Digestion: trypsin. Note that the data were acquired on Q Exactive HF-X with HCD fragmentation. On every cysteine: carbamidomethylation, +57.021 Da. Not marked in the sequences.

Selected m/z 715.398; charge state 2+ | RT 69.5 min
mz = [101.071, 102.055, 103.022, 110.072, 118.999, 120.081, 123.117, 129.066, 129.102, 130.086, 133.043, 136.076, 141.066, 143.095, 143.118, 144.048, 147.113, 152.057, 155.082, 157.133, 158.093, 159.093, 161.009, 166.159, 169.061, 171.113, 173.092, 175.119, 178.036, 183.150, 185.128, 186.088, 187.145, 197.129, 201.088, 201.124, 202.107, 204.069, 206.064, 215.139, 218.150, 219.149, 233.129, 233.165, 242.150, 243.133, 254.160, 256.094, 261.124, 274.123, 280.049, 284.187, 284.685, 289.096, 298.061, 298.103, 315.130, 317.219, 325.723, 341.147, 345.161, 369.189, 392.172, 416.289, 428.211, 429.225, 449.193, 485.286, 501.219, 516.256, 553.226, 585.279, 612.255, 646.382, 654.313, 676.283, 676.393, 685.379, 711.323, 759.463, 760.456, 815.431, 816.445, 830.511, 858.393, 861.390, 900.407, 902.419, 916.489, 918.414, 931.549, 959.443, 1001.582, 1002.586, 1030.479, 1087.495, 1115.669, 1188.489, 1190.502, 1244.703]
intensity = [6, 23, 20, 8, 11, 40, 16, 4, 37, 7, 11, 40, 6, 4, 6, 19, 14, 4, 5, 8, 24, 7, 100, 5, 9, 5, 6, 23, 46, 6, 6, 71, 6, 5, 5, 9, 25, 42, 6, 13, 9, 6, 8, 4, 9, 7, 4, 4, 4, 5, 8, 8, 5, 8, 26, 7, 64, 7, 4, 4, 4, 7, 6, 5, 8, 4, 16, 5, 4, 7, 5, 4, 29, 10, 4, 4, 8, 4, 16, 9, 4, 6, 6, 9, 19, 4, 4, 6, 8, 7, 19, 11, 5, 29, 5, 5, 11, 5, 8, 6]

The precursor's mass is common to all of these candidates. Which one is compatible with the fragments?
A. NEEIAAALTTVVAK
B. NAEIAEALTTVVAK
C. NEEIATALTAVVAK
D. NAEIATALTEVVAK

D: NAEIATALTEVVAK. Matched b and y ions stand at 4 for A, 11 for B, 4 for C and 13 for D.

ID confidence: 0.99
Identified fragments: 147.113 = y1, 218.150 = y2, 317.219 = y3, 416.289 = y4, 646.382 = y6, 759.463 = y7, 931.549 = y9, 1002.586 = y10, 1115.669 = y11, 1244.703 = y12, 186.088 = b2, 315.130 = b3, 428.211 = b4, 129.102 = y1-H2O, 130.086 = y1-NH3, 201.124 = y2-NH3, 169.061 = b2-NH3, 298.103 = b3-NH3, 654.313 = b7-NH3, 158.093 = a2, 102.055 = Imm-E